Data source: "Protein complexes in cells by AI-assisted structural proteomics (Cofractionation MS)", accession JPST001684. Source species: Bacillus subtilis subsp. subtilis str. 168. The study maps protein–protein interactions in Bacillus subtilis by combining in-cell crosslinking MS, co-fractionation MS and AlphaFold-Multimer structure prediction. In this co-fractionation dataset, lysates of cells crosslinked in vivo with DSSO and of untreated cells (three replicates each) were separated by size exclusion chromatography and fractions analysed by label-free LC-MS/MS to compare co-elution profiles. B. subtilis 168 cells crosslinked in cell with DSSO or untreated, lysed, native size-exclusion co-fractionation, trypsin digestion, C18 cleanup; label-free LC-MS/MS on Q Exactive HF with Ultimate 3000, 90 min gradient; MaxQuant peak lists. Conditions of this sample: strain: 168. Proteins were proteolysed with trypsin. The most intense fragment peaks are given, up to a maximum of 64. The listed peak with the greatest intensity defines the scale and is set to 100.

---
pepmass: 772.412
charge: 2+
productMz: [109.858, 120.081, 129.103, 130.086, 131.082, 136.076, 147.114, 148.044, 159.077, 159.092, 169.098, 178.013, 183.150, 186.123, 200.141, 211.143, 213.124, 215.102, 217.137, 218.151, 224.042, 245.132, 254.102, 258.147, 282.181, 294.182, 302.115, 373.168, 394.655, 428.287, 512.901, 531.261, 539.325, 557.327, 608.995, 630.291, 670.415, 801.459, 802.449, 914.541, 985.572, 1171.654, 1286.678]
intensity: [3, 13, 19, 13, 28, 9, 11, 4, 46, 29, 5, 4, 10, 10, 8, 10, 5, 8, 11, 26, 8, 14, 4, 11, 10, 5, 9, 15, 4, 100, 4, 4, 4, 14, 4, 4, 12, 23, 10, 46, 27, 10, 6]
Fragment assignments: y(1) at 147.114, y(2) at 218.151, y(4) at 428.287, y(5) at 557.327, y(6) at 670.415, y(7) at 801.459, y(8) at 914.541, y(9) at 985.572, y(10) at 1171.654, y(11) at 1286.678, b(2) at 159.077, b(3) at 258.147, b(4) at 373.168, b(6) at 630.291, y(1)-H2O at 129.103, y(1)-NH3 at 130.086, y(2)-H2O at 200.141, y(5)-H2O at 539.325, a(2) at 131.082, int. PI-CO at 183.150, int. PI at 211.143, int. VD at 215.102, int. LM-CO at 217.137, int. LM at 245.132, int. PIA at 282.181, int. DW at 302.115, immonium W at 159.092
Best hit: SAVDWALMLEPIAK (99%)
Formula: C71H114N16O20S | Monoisotopic mass: 1542.8116 Da | Bond coverage: 11 of 13 | From protein: Ferredoxin--NADP reductase 2 (yumC, O05268) | Protein positions: 165-178 | Organism: Bacillus subtilis | Stretches of unproven order: S1-A2, P11-I12